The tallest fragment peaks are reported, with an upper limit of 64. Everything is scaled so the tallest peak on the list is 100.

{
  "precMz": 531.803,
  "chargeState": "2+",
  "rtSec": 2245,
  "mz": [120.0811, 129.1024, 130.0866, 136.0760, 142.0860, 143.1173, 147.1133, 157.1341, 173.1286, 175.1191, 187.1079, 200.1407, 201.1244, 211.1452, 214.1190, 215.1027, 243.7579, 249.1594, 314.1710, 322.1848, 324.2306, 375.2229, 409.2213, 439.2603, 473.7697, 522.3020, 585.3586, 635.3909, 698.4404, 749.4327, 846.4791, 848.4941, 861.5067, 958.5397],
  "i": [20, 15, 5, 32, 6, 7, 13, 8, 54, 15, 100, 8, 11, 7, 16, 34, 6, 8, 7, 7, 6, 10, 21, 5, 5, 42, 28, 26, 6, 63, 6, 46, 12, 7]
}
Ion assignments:
y1 175.1191
y2 322.1848
y3 409.2213
y4 522.3020
y5 635.3909
y6 749.4327
y6(2+) 375.2229
y7 848.4941
b2 215.1027
b3 314.1710
a2 187.1079
internal LS-CO 173.1286
internal LS 201.1244
internal VN 214.1190
immonium F 120.0811
Proposed sequence: DVVNLLSFR [0.99]
Formula: C48H79N13O14 | Calculated monoisotopic mass: 1061.5869 Da | Backbone bonds with an ion: 7 of 8 | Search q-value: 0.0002

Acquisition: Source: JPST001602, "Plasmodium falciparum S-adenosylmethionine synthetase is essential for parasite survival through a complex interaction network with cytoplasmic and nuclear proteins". Peptides were produced with trypsin as the protease. Fragmentation = HCD.